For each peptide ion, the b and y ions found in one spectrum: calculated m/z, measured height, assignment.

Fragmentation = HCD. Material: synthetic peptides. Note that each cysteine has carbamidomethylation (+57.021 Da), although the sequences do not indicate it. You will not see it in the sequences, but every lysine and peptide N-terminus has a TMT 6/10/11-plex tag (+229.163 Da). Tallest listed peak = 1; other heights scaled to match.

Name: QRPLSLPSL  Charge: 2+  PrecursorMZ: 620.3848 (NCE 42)
#1 132.102 (0.09) = y_1
#2 219.134 (0.56) = y_2
#3 316.187 (1.00) = y_3
#4 358.229 (0.24) = b_1
#5 362.737 (0.17) = b_4^2+
#6 406.253 (0.87) = b_5^2+
#7 429.271 (0.04) = y_4
#8 462.795 (0.34) = b_6^2+
#9 511.321 (0.25) = b_7^2+
#10 514.330 (0.24) = b_2
#11 554.837 (0.16) = b_8^2+
#12 629.387 (0.01) = y_6
#13 724.467 (0.07) = b_4
#14 726.440 (0.02) = y_7
#15 811.499 (0.30) = b_5
#16 882.541 (0.04) = y_8
#17 924.583 (0.18) = b_6
#18 1108.668 (0.02) = b_8

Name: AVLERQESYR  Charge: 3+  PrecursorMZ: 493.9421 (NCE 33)
#1 175.119 (0.90) = y_1
#2 301.207 (0.20) = b_1
#3 338.182 (0.14) = y_2
#4 341.661 (0.05) = y_5^2+
#5 399.755 (0.67) = b_5^2+
#6 400.276 (0.97) = b_2
#7 419.712 (1.00) = y_6^2+
#8 425.214 (0.69) = y_3
#9 463.785 (0.16) = b_6^2+
#10 513.360 (0.87) = b_3
#11 528.306 (0.86) = b_7^2+
#12 540.775 (0.09) = y_8^2+
#13 554.257 (0.41) = y_4
#14 571.822 (0.87) = b_8^2+
#15 590.309 (0.23) = y_9^2+
#16 642.402 (0.47) = b_4
#17 653.354 (0.64) = b_9^2+
#18 682.315 (0.42) = y_5

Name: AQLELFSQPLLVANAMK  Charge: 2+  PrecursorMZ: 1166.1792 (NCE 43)
#1 301.207 (0.51) = b_1
#2 376.276 (0.36) = y_1
#3 429.266 (0.88) = b_2
#4 507.316 (0.23) = y_2
#5 542.350 (0.39) = b_3
#6 578.353 (0.17) = y_3
#7 671.393 (1.00) = b_4
#8 692.396 (0.13) = y_4
#9 763.433 (0.18) = y_5
#10 784.477 (0.48) = b_5
#11 862.502 (0.08) = y_6
#12 931.545 (0.22) = b_6
#13 975.586 (0.04) = y_7
#14 1018.577 (0.11) = b_7
#15 1146.636 (0.09) = b_8
#16 1185.723 (0.07) = y_9
#17 1356.772 (0.01) = b_10

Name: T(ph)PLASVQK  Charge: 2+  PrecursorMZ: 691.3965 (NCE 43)
#1 376.276 (1.00) = y_1
#2 411.184 (0.56) = b_1
#3 504.334 (0.90) = y_2
#4 603.403 (0.35) = y_3
#5 621.321 (0.03) = b_3
#6 690.435 (0.59) = y_4
#7 761.472 (0.53) = y_5
#8 874.556 (0.22) = y_6
#9 971.609 (0.55) = y_7

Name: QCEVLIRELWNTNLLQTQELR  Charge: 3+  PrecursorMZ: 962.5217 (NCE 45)
#1 175.119 (1.00) = y_1
#2 288.203 (0.65) = y_2
#3 358.229 (0.42) = b_1
#4 417.246 (0.07) = y_3
#5 518.259 (0.23) = b_2
#6 545.304 (0.10) = y_4
#7 629.345 (0.10) = b_8^2+
#8 646.352 (0.13) = y_5
#9 647.302 (0.81) = b_3
#10 685.887 (0.05) = b_9^2+
#11 746.370 (0.81) = b_4
#12 774.410 (0.12) = y_6
#13 778.926 (0.06) = b_10^2+
#14 835.948 (0.12) = b_11^2+
#15 859.455 (0.60) = b_5
#16 886.472 (0.05) = b_12^2+
#17 887.495 (0.19) = y_7
#18 943.493 (0.14) = b_13^2+
#19 972.539 (0.25) = b_6
#20 1114.621 (0.09) = y_9
#21 1215.669 (0.06) = y_10
#22 1329.712 (0.06) = y_11

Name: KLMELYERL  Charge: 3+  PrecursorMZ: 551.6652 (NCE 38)
#1 132.102 (0.15) = y_1
#2 288.203 (0.26) = y_2
#3 294.218 (0.23) = b_1^2+
#4 350.760 (0.24) = b_2^2+
#5 416.280 (0.25) = b_3^2+
#6 480.801 (0.82) = b_4^2+
#7 537.343 (1.00) = b_5^2+
#8 580.309 (0.15) = y_4
#9 618.875 (0.49) = b_6^2+
#10 683.396 (0.59) = b_7^2+
#11 693.393 (0.71) = y_5
#12 822.436 (0.23) = y_6
#13 953.476 (0.22) = y_7
#14 1066.560 (0.16) = y_8

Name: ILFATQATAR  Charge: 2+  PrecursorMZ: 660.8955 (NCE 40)
#1 175.119 (0.95) = y_1
#2 246.156 (0.16) = y_2
#3 343.254 (1.00) = b_1
#4 347.204 (0.08) = y_3
#5 418.241 (0.10) = y_4
#6 456.338 (0.49) = b_2
#7 546.299 (0.06) = y_5
#8 603.407 (0.33) = b_3
#9 647.347 (0.07) = y_6
#10 674.444 (0.29) = b_4
#11 718.384 (0.13) = y_7
#12 775.492 (0.15) = b_5
#13 865.453 (0.20) = y_8
#14 903.550 (0.07) = b_6
#15 974.587 (0.05) = b_7
#16 978.537 (0.30) = y_9
#17 1075.635 (0.02) = b_8

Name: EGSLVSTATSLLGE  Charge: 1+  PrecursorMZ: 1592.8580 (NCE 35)
#1 359.213 (0.22) = b_1
#2 416.234 (0.13) = b_2
#3 503.266 (0.66) = b_3
#4 616.350 (1.00) = b_4
#5 715.419 (0.79) = b_5
#6 802.451 (0.39) = b_6
#7 903.498 (0.25) = b_7
#8 974.536 (0.22) = b_8
#9 1075.583 (0.16) = b_9
#10 1162.615 (0.14) = b_10
#11 1275.699 (0.05) = b_11
#12 1388.783 (0.02) = b_12

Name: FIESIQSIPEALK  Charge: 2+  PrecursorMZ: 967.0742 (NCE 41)
#1 376.276 (0.64) = y_1
#2 377.239 (1.00) = b_1
#3 489.360 (0.27) = y_2
#4 490.323 (0.44) = b_2
#5 560.397 (0.37) = y_3
#6 619.365 (0.72) = b_3
#7 689.440 (0.07) = y_4
#8 706.397 (0.81) = b_4
#9 786.492 (1.00) = y_5
#10 819.481 (0.31) = b_5
#11 899.576 (0.07) = y_6
#12 947.540 (0.38) = b_6
#13 986.608 (0.07) = y_7
#14 1034.572 (0.27) = b_7
#15 1114.667 (0.04) = y_8
#16 1147.656 (0.03) = b_8
#17 1227.751 (0.01) = y_9

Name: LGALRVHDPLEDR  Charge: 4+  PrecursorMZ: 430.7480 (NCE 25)
#1 175.119 (0.11) = y_1
#2 290.146 (0.08) = y_2
#3 315.166 (0.47) = y_5^2+
#4 326.213 (0.13) = b_7^3+
#5 343.254 (0.01) = b_1
#6 364.556 (0.71) = b_8^3+
#7 370.753 (0.06) = b_5^2+
#8 372.680 (0.05) = y_6^2+
#9 396.907 (0.13) = b_9^3+
#10 400.276 (0.02) = b_2
#11 419.188 (0.38) = y_3
#12 420.287 (0.05) = b_6^2+
#13 434.601 (0.04) = b_10^3+
#14 471.313 (0.02) = b_3
#15 477.615 (0.01) = b_11^3+
#16 488.816 (0.35) = b_7^2+
#17 515.958 (0.01) = b_12^3+
#18 532.273 (0.18) = y_4
#19 546.330 (1.00) = b_8^2+
#20 594.856 (0.16) = b_9^2+
#21 629.325 (0.38) = y_5
#22 651.398 (0.01) = b_10^2+
#23 744.352 (0.01) = y_6

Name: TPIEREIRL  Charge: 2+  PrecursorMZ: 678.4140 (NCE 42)
#1 288.203 (0.68) = y_2
#2 331.218 (1.00) = b_1
#3 401.287 (0.69) = y_3
#4 413.753 (0.10) = b_5^2+
#5 464.782 (0.04) = y_7^2+
#6 478.274 (0.11) = b_6^2+
#7 513.309 (0.21) = y_8^2+
#8 530.330 (0.09) = y_4
#9 534.816 (0.05) = b_7^2+
#10 541.355 (0.23) = b_3
#11 612.867 (0.40) = b_8^2+
#12 670.397 (0.71) = b_4
#13 686.431 (0.12) = y_5
#14 826.498 (0.11) = b_5
#15 928.557 (0.09) = y_7
#16 955.541 (0.15) = b_6
#17 1025.610 (0.30) = y_8

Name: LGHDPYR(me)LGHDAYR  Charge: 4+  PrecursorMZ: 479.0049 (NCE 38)
#1 175.119 (0.20) = y_1
#2 269.171 (0.37) = b_3^2+
#3 326.684 (0.27) = b_4^2+
#4 331.156 (0.05) = y_5^2+
#5 338.182 (0.04) = y_2
#6 343.254 (0.18) = b_1
#7 375.211 (0.03) = b_5^2+
#8 400.276 (1.00) = b_2
#9 409.219 (0.38) = y_3
#10 421.219 (0.15) = y_10^3+
#11 501.267 (0.03) = y_8^2+
#12 502.267 (0.03) = b_11^3+
#13 524.246 (0.22) = y_4
#14 537.335 (0.08) = b_3
#15 541.801 (0.02) = b_7^2+
#16 582.799 (0.15) = y_9^2+
#17 626.854 (0.05) = b_9^2+
#18 631.325 (0.83) = y_10^2+
#19 652.362 (0.22) = b_4
#20 661.305 (0.04) = y_5
#21 688.839 (0.05) = y_11^2+
#22 718.327 (0.10) = y_6
#23 831.411 (0.11) = y_7